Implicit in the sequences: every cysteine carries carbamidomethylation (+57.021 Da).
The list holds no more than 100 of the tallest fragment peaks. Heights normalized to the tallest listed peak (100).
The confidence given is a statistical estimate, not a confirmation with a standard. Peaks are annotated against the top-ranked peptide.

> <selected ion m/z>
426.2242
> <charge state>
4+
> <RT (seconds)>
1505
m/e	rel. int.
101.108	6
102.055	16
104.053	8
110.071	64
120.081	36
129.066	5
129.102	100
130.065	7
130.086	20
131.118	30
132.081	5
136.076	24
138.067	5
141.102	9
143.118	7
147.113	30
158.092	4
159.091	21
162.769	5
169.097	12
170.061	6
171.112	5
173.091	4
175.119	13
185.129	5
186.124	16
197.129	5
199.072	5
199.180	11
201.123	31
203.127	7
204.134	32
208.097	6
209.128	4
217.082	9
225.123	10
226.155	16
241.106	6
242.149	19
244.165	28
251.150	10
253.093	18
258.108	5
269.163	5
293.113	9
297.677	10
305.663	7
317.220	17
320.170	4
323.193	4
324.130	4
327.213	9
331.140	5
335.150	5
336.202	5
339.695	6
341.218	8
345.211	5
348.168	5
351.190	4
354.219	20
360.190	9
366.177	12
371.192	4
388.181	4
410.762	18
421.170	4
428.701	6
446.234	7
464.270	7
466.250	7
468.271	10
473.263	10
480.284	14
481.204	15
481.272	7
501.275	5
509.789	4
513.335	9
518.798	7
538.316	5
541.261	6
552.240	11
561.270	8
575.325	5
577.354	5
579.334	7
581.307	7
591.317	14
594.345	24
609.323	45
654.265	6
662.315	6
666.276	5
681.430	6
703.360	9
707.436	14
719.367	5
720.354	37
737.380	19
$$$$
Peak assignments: 147.113 y1; 244.165 y2; 269.163 y4^2; 594.345 y5; 297.677 y5^2; 707.436 y6; 354.219 y6^2; 410.762 y7^2; 468.271 y8^2; 518.798 y9^2; 446.234 y12^3; 737.380 y13^2; 366.177 b3; 481.204 b4; 241.106 b4^2; 552.240 b5; 666.276 b6; 129.102 y1-H2O; 130.086 y1-NH3; 226.155 y2-H2O; 509.789 y9-H2O^2; 348.168 b3-H2O; 201.123 a2; 324.130 int. HDA; 327.213 int. IGR; 351.190 int. GRH; 464.270 int. IGRH; 101.108 imm K; 110.071 imm H
Interpretation: DLHDANTDLIGRHPK 99%
Mods: none
Elemental formula: C72H116N24O24
Error: +4.8 ppm
Source protein: Monocarboxylate transporter 1 (SLC16A1, P53985)
Taxon: Homo sapiens
Neutral mass: 1700.868 Da
Residues the ladder does not order: D1-L2, R12-H13

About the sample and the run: The sample comes from Homo sapiens. Recorded for this sample: treatment: untreated. Digestion protease: trypsin. Instrument = Orbitrap Exploris 240; fragmentation = HCD.